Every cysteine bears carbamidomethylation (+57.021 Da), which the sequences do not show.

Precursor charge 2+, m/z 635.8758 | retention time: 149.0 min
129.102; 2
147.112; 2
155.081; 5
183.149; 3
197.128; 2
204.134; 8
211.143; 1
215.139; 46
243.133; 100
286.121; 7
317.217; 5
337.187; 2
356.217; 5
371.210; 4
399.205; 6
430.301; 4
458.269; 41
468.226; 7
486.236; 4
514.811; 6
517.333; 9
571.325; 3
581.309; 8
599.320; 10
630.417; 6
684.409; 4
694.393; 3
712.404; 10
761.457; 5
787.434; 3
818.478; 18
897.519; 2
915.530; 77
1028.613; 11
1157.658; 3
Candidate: IELPGMLSLLGK
Confidence in the match: 99%
Precursor error: +0.3 ppm | Share of listed intensity explained: 90% | Cleavages seen: 11 of 11 | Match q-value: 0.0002 | Measured neutral mass: 1269.737 Da | Order not fixed by the main ion series: none
Peaks accounted for: {"y(1)-18": 129.102, "y(1)": 147.112, "int. PG": 155.081, "int. LP-28": 183.149, "y(2)": 204.134, "int. LP": 211.143, "a(2)": 215.139, "b(2)": 243.133, "int. PGM": 286.121, "y(3)": 317.217, "b(3)": 356.217, "int. LPGM": 399.205, "y(4)": 430.301, "y(9)^2+": 458.269, "int. PGMLS": 486.236, "y(10)^2+": 514.811, "y(5)": 517.333, "int. PGMLSL": 599.320, "y(6)": 630.417, "y(7)": 761.457, "y(8)": 818.478, "y(9)-18": 897.519, "y(9)": 915.530, "y(10)": 1028.613, "y(11)": 1157.658}

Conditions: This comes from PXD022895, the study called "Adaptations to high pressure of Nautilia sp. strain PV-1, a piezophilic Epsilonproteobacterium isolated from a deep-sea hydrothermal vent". The sample analysed here came from Nautilia sp. PV-1. Sample details: strain: PV-1; material: cells; genome: NZ_CP026530. Proteolytic enzyme: trypsin. Data were collected on Q Exactive HF.